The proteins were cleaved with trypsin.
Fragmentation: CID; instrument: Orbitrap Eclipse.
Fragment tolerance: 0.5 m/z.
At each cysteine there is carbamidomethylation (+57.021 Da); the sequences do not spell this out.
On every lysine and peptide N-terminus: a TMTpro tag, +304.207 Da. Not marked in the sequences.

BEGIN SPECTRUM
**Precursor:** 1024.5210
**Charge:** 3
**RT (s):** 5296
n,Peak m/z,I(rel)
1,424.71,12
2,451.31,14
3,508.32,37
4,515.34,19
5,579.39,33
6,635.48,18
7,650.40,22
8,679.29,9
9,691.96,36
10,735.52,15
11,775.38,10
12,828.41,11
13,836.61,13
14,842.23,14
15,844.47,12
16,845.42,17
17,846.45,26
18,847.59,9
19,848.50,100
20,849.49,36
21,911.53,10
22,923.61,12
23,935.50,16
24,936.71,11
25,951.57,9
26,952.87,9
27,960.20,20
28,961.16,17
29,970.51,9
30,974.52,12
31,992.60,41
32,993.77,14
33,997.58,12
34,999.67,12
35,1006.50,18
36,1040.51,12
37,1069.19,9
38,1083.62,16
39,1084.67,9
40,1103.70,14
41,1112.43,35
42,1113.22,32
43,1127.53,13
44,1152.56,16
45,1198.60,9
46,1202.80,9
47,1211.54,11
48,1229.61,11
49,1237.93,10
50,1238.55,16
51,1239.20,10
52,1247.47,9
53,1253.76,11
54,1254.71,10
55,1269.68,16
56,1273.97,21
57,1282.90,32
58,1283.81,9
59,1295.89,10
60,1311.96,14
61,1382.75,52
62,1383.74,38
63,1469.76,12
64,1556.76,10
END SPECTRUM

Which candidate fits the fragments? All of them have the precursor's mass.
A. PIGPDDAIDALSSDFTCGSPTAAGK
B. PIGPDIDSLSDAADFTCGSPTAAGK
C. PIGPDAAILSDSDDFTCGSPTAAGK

PIGPDDAIDALSSDFTCGSPTAAGK (A). Series b and y, matched ions: 19 for A, 12 for B and 13 for C.

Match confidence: confident
Assigned peaks: 424.71 -> y6^2, 451.31 -> y1, 508.32 -> y2, 515.34 -> b2, 579.39 -> y3, 650.40 -> y4, 691.96 -> b11^2, 735.52 -> b12^2, 836.61 -> b14^2 or y14-H2O^2, 845.42 -> y14^2, 848.50 -> y6, 849.49 -> y6 iso1, 935.50 -> y7, 951.57 -> b16-H2O^2, 970.51 -> b7, 974.52 -> y8-H2O, 992.60 -> y8, 993.77 -> y8 iso1, 1040.51 -> b17^2, 1069.19 -> b18^2, 1083.62 -> b8, 1084.67 -> b8 iso1, 1103.70 -> b19-H2O^2, 1112.43 -> b19^2, 1152.56 -> y9, 1198.60 -> b9, 1211.54 -> b21^2, 1253.76 -> y10, 1254.71 -> y10 iso1, 1269.68 -> b10, 1282.90 -> b23^2, 1382.75 -> b11, 1383.74 -> b11 iso1, 1469.76 -> b12, 1556.76 -> b13